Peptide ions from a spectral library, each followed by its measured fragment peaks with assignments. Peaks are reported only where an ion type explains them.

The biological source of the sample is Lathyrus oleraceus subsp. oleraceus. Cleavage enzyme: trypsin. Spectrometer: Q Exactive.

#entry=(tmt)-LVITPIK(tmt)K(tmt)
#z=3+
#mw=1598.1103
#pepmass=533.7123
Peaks
m/z 230.170 h 1000 ion whole tag
m/z 315.259 h 251 ion a1
m/z 343.254 h 416 ion b1
m/z 376.275 h 218 ion y1
m/z 414.327 h 78 ion a2
m/z 442.322 h 398 ion b2
m/z 555.407 h 240 ion b3
m/z 568.402 h 36 ion int PIK(tmt)
m/z 612.428 h 40 ion b7^2+
m/z 638.444 h 44 ion b4-18
m/z 656.454 h 187 ion b4
m/z 733.536 h 89 ion y2
m/z 943.671 h 633 ion y4
m/z 1044.717 h 239 ion y5
m/z 1157.803 h 210 ion y6
m/z 1256.869 h 98 ion y7
m/z 1599.118 h 596 ion precursor
Certainty: 99%

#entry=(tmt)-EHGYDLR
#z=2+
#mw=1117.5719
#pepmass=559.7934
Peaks
m/z 110.071 h 141 ion Imm-H
m/z 112.087 h 17 ion Imm-R-17
m/z 136.076 h 48 ion Imm-Y
m/z 158.092 h 66 ion y1-17
m/z 175.119 h 382 ion y1
m/z 193.097 h 19 ion int GY-28
m/z 195.088 h 92 ion int HG
m/z 221.092 h 14 ion int GY
m/z 230.170 h 274 ion whole tag
m/z 270.192 h 18 ion y2-18
m/z 271.176 h 115 ion y2-17
m/z 288.203 h 1000 ion y2
m/z 331.218 h 124 ion a1
m/z 336.119 h 34 ion int GYD
m/z 358.151 h 40 ion int HGY
m/z 359.212 h 210 ion b1
m/z 386.205 h 22 ion y3-17
m/z 468.277 h 49 ion a2
m/z 473.178 h 146 ion int HGYD
m/z 496.273 h 99 ion b2
m/z 553.293 h 180 ion b3
m/z 623.315 h 29 ion y5
m/z 688.361 h 65 ion a4
m/z 716.357 h 81 ion b4
m/z 760.372 h 89 ion y6
m/z 831.383 h 465 ion b5
Certainty: 98%

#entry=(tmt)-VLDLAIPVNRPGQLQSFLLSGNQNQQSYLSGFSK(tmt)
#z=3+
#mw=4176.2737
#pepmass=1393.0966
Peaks
m/z 120.081 h 27 ion Imm-F
m/z 136.076 h 29 ion Imm-Y
m/z 169.133 h 25 ion int PV-28
m/z 197.128 h 18 ion int PV
m/z 201.123 h 20 ion int LS
m/z 230.170 h 896 ion whole tag
m/z 243.109 h 41 ion int NQ
m/z 283.140 h 56 ion int PGQ
m/z 301.243 h 310 ion a1
m/z 311.171 h 25 ion int PVN
m/z 329.238 h 406 ion b1
m/z 342.202 h 21 ion int LDL
m/z 376.275 h 160 ion y1
m/z 413.238 h 18 ion int LDLA
m/z 414.327 h 33 ion a2
m/z 442.322 h 171 ion b2
m/z 463.308 h 190 ion y2
m/z 467.271 h 32 ion int PVNR
m/z 557.349 h 1000 ion b3
m/z 610.376 h 86 ion y3
m/z 642.437 h 51 ion a4
m/z 667.397 h 199 ion y4
m/z 670.433 h 422 ion b4
m/z 713.475 h 72 ion a5
m/z 736.420 h 24 ion y5-18
m/z 741.470 h 720 ion b5
m/z 754.429 h 303 ion y5
m/z 826.558 h 56 ion a6
m/z 854.554 h 279 ion b6
m/z 867.513 h 126 ion y6
m/z 1030.578 h 91 ion y7
m/z 1117.610 h 105 ion y8
m/z 1228.650 h 21 ion y9-17
m/z 1245.667 h 25 ion y9
m/z 1844.094 h 22 ion b15
m/z 2078.194 h 69 ion b17
m/z 2191.261 h 35 ion b18
m/z 2304.365 h 24 ion b19
Certainty: 99%

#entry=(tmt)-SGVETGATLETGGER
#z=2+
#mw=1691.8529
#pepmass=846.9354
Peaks
m/z 112.087 h 65 ion Imm-R-17
m/z 158.092 h 118 ion y1-17
m/z 175.119 h 376 ion y1
m/z 216.098 h 58 ion int TGG
m/z 230.170 h 1000 ion whole tag
m/z 287.135 h 67 ion y2-17
m/z 289.207 h 135 ion a1
m/z 317.202 h 216 ion b1
m/z 344.157 h 66 ion y3-17
m/z 346.228 h 72 ion a2
m/z 374.223 h 337 ion b2
m/z 401.178 h 101 ion y4-17
m/z 418.206 h 108 ion y4
m/z 445.298 h 358 ion a3
m/z 473.292 h 243 ion b3
m/z 502.226 h 71 ion y5-17
m/z 519.252 h 470 ion y5
m/z 574.340 h 122 ion a4
m/z 602.335 h 398 ion b4
m/z 675.386 h 66 ion a5
m/z 703.383 h 124 ion b5
m/z 742.392 h 150 ion b6-18
m/z 760.405 h 272 ion b6
m/z 761.380 h 70 ion y7
m/z 803.448 h 117 ion a7
m/z 831.442 h 343 ion b7
m/z 904.495 h 103 ion a8
m/z 914.482 h 119 ion b8-18
m/z 932.489 h 274 ion b8
m/z 990.487 h 200 ion y10
m/z 1091.530 h 196 ion y11
m/z 1174.612 h 102 ion b10
m/z 1202.571 h 81 ion y12-18
m/z 1220.578 h 107 ion y12
m/z 1376.669 h 210 ion y14
m/z 1692.861 h 995 ion precursor
Certainty: 99%

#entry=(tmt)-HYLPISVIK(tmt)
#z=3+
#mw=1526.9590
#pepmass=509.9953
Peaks
m/z 110.071 h 53 ion Imm-H
m/z 136.076 h 289 ion Imm-Y
m/z 159.113 h 89 ion int SV-28
m/z 183.149 h 367 ion int LP-28
m/z 187.108 h 26 ion int SV
m/z 201.123 h 33 ion int IS
m/z 211.144 h 59 ion int LP
m/z 230.170 h 518 ion whole tag
m/z 280.165 h 178 ion int PIS-18
m/z 298.176 h 61 ion int PIS
m/z 339.234 h 144 ion a1
m/z 359.248 h 15 ion y1-17
m/z 367.229 h 813 ion b1
m/z 376.275 h 596 ion y1
m/z 489.359 h 584 ion y2
m/z 502.297 h 255 ion a2
m/z 530.292 h 1000 ion b2
m/z 588.427 h 111 ion y3
m/z 615.381 h 292 ion a3
m/z 643.376 h 880 ion b3
m/z 657.450 h 18 ion y4-18
m/z 675.459 h 476 ion y4
m/z 740.427 h 36 ion b4
m/z 788.544 h 37 ion y5
m/z 853.511 h 13 ion b5
m/z 885.603 h 11 ion y6
m/z 922.536 h 36 ion b6-18
Certainty: 99%